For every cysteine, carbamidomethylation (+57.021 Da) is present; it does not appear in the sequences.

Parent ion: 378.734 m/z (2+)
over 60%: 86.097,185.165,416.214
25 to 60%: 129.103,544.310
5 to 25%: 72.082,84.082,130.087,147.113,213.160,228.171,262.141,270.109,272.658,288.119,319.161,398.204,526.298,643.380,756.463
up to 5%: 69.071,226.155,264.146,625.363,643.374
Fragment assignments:
| m/z | ion |
|---|---|
| 147.113 | y1+ +K |
| 262.141 | y2+ +D |
| 319.161 | y3+ +G |
| 416.214 | y4+ +P |
| 544.310 | y5+ +K |
| 272.658 | y5++ |
| 643.380 | y6+ +V |
| 213.160 | b2+ +IV |
| 129.103 | y1-H2O+ |
| 130.087 | y1-NH3+ |
| 398.204 | y4-H2O+ |
| 526.298 | y5-H2O+ |
| 264.146 | y5-NH3++ |
| 625.363 | y6-H2O+ |
| 185.165 | a2+ |
| 756.463 | parent+ |
| 226.155 | int(KP) |
| 228.171 | int(VK) |
| 270.109 | int(PGD) |
| 72.082 | V immonium |
| 84.082 | K-NH3 immonium |
| 86.097 | L/I immonium |
Best candidate: IVKPGDK
How sure: 99%
Mods: none | Calculated monoisotopic mass: 755.4541 Da | Protein match: Pyruvate carboxylase (SMACR_05967, A0A8S8ZUM7) | Neutral mass: 755.453 Da

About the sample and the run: Sample from Sordaria macrospora. The sample: material: mycelium; medium: Sordaria Westergaard's medium with 50 nM biotin and 40 mg/L arginine; time: 4 days growth; treatment: biotin boost 10 µM, 30 min; extract: biotin affinity purification (Strep-Tactin). Proteins were cut into peptides with trypsin. What were the spectra measured on? Q Exactive HF. Peaks come from MaxQuant's processed lists, in which most multiply charged fragments are given as 1+.